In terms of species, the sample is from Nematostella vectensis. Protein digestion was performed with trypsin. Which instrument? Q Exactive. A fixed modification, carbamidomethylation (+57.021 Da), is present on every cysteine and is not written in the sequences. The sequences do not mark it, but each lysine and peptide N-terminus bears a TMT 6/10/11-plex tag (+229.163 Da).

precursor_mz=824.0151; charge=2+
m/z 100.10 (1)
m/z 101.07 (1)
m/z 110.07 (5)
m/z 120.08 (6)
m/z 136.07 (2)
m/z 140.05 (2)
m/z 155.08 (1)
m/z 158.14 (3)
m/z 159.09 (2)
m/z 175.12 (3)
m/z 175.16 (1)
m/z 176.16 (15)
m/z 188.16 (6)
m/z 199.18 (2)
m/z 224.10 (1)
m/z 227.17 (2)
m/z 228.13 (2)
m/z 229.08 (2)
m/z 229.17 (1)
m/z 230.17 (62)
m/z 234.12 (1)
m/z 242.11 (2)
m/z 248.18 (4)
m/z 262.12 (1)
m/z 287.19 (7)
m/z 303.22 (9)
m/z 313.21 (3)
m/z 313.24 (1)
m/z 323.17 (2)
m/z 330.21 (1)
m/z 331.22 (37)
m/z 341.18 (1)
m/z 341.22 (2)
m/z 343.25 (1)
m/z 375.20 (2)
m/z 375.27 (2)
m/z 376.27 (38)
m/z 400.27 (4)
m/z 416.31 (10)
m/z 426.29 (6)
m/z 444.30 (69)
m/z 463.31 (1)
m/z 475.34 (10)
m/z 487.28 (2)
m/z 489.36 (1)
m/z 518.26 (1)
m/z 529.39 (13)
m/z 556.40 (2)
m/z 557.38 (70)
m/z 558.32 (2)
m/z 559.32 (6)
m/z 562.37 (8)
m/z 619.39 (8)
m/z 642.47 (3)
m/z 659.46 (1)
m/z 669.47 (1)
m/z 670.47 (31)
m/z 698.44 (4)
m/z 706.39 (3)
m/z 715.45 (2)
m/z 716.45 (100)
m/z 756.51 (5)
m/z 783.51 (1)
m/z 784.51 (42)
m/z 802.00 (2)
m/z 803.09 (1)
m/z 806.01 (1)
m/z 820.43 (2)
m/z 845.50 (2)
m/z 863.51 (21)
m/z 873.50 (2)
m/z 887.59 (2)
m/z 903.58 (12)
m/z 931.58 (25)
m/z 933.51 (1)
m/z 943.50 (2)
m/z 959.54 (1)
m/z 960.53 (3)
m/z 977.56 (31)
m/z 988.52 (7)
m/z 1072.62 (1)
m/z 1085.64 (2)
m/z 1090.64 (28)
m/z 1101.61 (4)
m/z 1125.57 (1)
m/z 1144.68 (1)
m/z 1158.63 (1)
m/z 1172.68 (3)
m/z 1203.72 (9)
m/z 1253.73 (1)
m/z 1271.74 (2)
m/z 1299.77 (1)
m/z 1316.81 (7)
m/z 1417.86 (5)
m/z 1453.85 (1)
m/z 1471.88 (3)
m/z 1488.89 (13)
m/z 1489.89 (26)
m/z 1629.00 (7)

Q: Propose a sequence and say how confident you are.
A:
1. TLIINFPGSVK [99%]

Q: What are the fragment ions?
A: 120.08 (imm F), 155.08 (int. PG), 199.18 (int. LI-CO), 224.10 (int. PGS-H2O), 227.17 (int. LI), 228.13 (int. IN), 230.17 (whole tag), 234.12 (int. NF-CO), 242.11 (int. PGS), 262.12 (int. NF), 303.22 (a1), 331.22 (b1), 341.18 (int. PGSV), 341.22 (int. IIN), 375.20 (int. INF), 376.27 (y1), 416.31 (a2), 426.29 (b2-H2O), 444.30 (b2), 475.34 (y2), 529.39 (a3), 557.38 (b3), 562.37 (y3), 619.39 (y4), 642.47 (a4), 670.47 (b4), 698.44 (y5-H2O), 716.45 (y5), 756.51 (a5), 784.51 (b5), 845.50 (y6-H2O), 863.51 (y6), 903.58 (a6), 931.58 (b6), 959.54 (y7-H2O), 960.53 (y7-NH3), 977.56 (y7), 1072.62 (y8-H2O), 1085.64 (b8), 1090.64 (y8), 1144.68 (a9), 1172.68 (b9), 1203.72 (y9), 1253.73 (b10-H2O), 1271.74 (b10), 1299.77 (y10-NH3), 1316.81 (y10)

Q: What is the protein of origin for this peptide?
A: Gephyrin (NEMVEDRAFT_v1g171664, A7SKS5), residues 131 to 141.

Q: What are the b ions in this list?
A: b1, b2, b3, b4, b5, b6, b8, b9 and b10.